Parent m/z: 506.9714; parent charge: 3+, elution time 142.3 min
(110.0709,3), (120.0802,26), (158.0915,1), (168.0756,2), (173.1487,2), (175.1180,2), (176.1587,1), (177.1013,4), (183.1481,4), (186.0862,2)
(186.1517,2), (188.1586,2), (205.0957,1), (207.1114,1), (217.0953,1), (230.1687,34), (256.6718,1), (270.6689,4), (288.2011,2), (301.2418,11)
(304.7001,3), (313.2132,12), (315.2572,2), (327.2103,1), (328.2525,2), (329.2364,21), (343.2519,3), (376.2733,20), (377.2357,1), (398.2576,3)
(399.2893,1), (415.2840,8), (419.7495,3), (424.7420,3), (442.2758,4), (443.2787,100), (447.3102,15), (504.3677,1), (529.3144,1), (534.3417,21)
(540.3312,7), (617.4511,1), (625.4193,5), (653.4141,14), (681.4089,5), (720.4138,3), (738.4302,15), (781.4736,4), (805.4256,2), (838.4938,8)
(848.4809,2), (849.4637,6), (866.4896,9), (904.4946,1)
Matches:
- (+229.16)-VNPIQGFSAK(+229.16) (99%)
Modified residues: a TMT 6/10/11-plex tag on the N-terminus and a TMT 6/10/11-plex tag on K10 | Molecular formula: C64[13C]8H117N15[15N]2O18 | Precursor error: -3.1 ppm | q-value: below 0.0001
Annotated peaks: 443.2787 b2, 230.1687 whole tag, 120.0802 F immonium, 329.2364 b1, 534.3417 y3, 376.2733 y1, 738.4302 y5, 447.3102 y2, 653.4141 b4, 301.2418 a1, 866.4896 y6, 415.2840 a2, 838.4938 b6, 540.3312 b3, 849.4637 y6-NH3, 625.4193 a4, 681.4089 y4, 781.4736 b5, 177.1013 int. GF-CO, 720.4138 y5-H2O, 424.7420 y6-H2O²⁺, 848.4809 y6-H2O, 186.0862 int. QG, 158.0915 int. QG-CO, 205.0957 int. GF

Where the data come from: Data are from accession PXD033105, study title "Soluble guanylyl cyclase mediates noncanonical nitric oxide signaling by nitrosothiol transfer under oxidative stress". Species listed for the study: Mus musculus and Rattus norvegicus. Protease: trypsin. For these measurements the instrument was Q Exactive HF.